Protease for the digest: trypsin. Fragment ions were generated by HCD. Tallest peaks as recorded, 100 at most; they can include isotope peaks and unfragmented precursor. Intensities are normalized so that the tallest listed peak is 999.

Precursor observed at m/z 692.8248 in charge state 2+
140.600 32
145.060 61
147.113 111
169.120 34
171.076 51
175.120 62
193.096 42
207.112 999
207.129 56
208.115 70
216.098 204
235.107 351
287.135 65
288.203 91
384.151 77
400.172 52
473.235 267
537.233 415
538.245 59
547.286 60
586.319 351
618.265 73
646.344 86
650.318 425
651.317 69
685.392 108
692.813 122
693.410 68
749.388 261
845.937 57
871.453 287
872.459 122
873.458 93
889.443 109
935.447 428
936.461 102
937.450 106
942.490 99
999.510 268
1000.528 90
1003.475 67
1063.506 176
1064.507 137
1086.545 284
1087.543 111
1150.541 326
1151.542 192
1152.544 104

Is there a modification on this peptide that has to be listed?
Yes, specifically oxidation on M11.

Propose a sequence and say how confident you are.
AYSGAGEVLGM(ox)ADK (prob. 99%)

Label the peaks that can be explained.
145.060 [internal SG], 147.113 [y1], 207.112 [a2], 208.115 [a2 isotope], 216.098 [internal SGA], 235.107 [b2], 473.235 [y5-CH4SO], 537.233 [y5], 586.319 [y6-CH4SO], 650.318 [y6], 651.317 [y6 isotope], 685.392 [y7-CH4SO], 749.388 [y7], 871.453 [y9-CH4SO], 872.459 [y9-CH4SO isotope], 873.458 [y9-CH4SO 2nd isotope], 935.447 [y9], 942.490 [y10-CH4SO], 999.510 [y11-CH4SO], 1063.506 [y11], 1064.507 [y11 isotope], 1086.545 [y12-CH4SO], 1087.543 [y12-CH4SO isotope], 1150.541 [y12], 1151.542 [y12 isotope], 1152.544 [y12 2nd isotope]

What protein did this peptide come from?
FHA domain-containing protein (B9G79_14330, A0A1Z3NAZ7, Bdellovibrio bacteriovorus), residues 518 to 531 (shared; other genes: 3).